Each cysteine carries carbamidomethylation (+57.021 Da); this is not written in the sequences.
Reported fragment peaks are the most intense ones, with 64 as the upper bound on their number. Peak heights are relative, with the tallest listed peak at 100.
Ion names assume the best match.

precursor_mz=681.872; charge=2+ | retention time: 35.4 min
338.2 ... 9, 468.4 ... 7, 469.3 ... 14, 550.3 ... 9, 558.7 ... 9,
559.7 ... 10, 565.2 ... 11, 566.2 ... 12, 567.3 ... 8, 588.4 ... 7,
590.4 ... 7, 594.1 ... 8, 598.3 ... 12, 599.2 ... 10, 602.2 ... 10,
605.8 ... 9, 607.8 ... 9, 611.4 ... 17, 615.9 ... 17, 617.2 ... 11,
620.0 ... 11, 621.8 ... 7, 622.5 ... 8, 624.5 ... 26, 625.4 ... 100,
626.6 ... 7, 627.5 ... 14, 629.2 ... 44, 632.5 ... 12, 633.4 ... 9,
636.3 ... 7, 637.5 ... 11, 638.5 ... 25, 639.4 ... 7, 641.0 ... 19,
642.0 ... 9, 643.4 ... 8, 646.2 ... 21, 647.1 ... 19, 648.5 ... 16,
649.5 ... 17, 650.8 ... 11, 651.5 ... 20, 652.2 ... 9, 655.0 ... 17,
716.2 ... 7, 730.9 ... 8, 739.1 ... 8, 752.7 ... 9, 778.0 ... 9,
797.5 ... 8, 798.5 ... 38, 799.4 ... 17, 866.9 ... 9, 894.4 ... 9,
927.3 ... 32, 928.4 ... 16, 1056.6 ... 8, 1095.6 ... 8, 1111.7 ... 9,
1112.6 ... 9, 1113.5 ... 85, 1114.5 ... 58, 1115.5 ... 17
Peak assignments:
- 469.3: y_4
- 598.3: y_5 +E
- 798.5: y_7 +LS
- 927.3: y_8 +E
- 1056.6: y_9 +E
- 1113.5: y_10 +G
- 625.4: y_11^2 +K[Label:13C(6)15N(2)]
- 565.2: b_5
- 894.4: b_8 +LSE
- 1095.6: y_10-H2O
- 799.4: y_7 13C
- 928.4: y_8 13C
- 1114.5: y_10 13C
Possible identities:
* IK[Label:13C(6)15N(2)]GEELSEANVR[Label:13C(6)15N(4)] [very high]
Elemental formula: C44[13C]12H97N11[15N]6O21
Backbone bonds with an ion: 7 of 11
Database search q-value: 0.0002
Protein match: Dynactin subunit 1 (DCTN1, Q14203)
Location: 961-972
Residues whose order the peaks leave open: L6-S7, A9-R12

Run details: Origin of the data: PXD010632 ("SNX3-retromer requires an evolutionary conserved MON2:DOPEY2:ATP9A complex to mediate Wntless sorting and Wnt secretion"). Sample from Homo sapiens. Recorded for this sample: strain: RPE-1; material: cell lysate; extract: GFP nanotrap immunoprecipitation; silac channels: GFP (light), GFP-SNX3 (medium), GFP-SNX12 (heavy). Proteins were cut into peptides with trypsin. Acquisition details: instrument LTQ Orbitrap Velos, fragmentation CID. Fragment tolerance: 0.5 m/z.